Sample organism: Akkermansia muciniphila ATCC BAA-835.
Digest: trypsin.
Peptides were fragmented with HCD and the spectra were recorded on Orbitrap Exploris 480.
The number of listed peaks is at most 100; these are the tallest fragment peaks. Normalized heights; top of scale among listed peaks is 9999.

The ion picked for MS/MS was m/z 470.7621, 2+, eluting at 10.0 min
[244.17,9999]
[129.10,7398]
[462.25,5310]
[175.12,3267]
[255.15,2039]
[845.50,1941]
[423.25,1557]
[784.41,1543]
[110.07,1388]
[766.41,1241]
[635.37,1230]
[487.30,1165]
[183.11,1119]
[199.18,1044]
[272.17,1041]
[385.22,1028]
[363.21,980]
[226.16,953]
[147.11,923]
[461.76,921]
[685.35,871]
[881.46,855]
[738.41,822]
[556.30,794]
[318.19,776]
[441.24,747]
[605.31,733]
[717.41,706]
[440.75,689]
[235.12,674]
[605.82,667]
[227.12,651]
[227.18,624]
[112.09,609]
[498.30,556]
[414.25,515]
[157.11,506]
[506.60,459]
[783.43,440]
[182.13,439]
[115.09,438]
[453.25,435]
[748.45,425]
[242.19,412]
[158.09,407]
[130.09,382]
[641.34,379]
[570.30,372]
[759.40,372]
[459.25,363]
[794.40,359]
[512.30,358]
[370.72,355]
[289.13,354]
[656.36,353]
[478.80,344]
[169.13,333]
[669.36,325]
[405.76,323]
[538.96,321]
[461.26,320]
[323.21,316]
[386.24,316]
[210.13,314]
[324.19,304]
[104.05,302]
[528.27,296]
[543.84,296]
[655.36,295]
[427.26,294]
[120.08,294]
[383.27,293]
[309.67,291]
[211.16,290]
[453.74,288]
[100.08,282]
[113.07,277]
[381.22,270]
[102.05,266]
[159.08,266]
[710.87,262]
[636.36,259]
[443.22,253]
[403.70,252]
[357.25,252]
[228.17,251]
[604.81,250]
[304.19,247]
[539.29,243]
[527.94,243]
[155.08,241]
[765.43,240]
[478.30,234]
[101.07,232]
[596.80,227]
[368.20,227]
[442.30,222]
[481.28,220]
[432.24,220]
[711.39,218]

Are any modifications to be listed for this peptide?
Negative.

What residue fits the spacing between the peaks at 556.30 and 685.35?
The two peaks differ by 129.05; this matches glutamate (E), residue mass 129.04.

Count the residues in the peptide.
Its length is 7 residues.

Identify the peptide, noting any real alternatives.
RVEIHMR 0.99

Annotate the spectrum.
102.05 = Imm-E | 104.05 = Imm-M | 110.07 = Imm-H | 112.09 = Imm-R-NH3 | 157.11 = y1-H2O | 158.09 = y1-NH3 | 175.12 = y1 | 289.13 = y2-NH3 | 309.67 = b5-NH3++ | 318.19 = b5++ | 368.20 = b3-NH3 | 385.22 = b3 | 443.22 = y3 | 462.25 = parent-NH3++ | 481.28 = b4-NH3 | 498.30 = b4 | 556.30 = y4 | 635.37 = b5 | 685.35 = y5 | 738.41 = a6 | 766.41 = b6 | 784.41 = y6